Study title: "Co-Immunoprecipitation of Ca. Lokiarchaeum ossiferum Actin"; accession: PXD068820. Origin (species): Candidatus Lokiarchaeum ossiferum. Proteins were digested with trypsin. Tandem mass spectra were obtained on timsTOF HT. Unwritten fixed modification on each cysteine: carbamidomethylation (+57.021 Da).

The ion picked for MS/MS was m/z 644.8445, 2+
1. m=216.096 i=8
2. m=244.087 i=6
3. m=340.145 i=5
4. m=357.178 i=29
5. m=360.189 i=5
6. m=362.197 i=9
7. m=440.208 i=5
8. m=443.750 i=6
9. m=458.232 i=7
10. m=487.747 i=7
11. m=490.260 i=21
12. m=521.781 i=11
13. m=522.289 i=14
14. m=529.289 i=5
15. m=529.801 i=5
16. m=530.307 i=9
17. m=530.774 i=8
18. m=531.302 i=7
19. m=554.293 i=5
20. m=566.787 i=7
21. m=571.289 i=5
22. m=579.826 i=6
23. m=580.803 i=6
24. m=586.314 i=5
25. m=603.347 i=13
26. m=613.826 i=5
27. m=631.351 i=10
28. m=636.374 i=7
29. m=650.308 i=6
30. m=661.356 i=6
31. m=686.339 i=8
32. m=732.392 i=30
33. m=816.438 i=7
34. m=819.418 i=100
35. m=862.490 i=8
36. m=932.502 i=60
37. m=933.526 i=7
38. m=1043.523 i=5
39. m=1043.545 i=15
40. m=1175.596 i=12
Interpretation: LDQLSELQSQK [0.99]
Formula: C54H93N15O21
Intensity explained: 64%
Bond coverage: 7 of 10
Organism: Candidatus Lokiarchaeum
Neutral mass: 1287.674 Da
Order not fixed by the main ion series: D2-Q3, S9-K11
Annotation:
1. m=216.096 i=8 [unknown]
2. m=244.087 i=6 [unknown]
3. m=340.145 i=5 [b3-17]
4. m=357.178 i=29 [b3]
5. m=360.189 i=5 [unknown]
6. m=362.197 i=9 [y3]
7. m=440.208 i=5 [unknown]
8. m=443.750 i=6 [unknown]
9. m=458.232 i=7 [unknown]
10. m=487.747 i=7 [unknown]
11. m=490.260 i=21 [y4]
12. m=521.781 i=11 [y9-18^2]
13. m=522.289 i=14 [unknown]
14. m=529.289 i=5 [unknown]
15. m=529.801 i=5 [unknown]
16. m=530.307 i=9 [unknown]
17. m=530.774 i=8 [unknown]
18. m=531.302 i=7 [unknown]
19. m=554.293 i=5 [unknown]
20. m=566.787 i=7 [unknown]
21. m=571.289 i=5 [unknown]
22. m=579.826 i=6 [unknown]
23. m=580.803 i=6 [unknown]
24. m=586.314 i=5 [y5-17]
25. m=603.347 i=13 [y5]
26. m=613.826 i=5 [unknown]
27. m=631.351 i=10 [unknown]
28. m=636.374 i=7 [unknown]
29. m=650.308 i=6 [unknown]
30. m=661.356 i=6 [unknown]
31. m=686.339 i=8 [b6]
32. m=732.392 i=30 [y6]
33. m=816.438 i=7 [unknown]
34. m=819.418 i=100 [y7]
35. m=862.490 i=8 [unknown]
36. m=932.502 i=60 [y8]
37. m=933.526 i=7 [unknown]
38. m=1043.523 i=5 [unknown]
39. m=1043.545 i=15 [y9-17]
40. m=1175.596 i=12 [y10]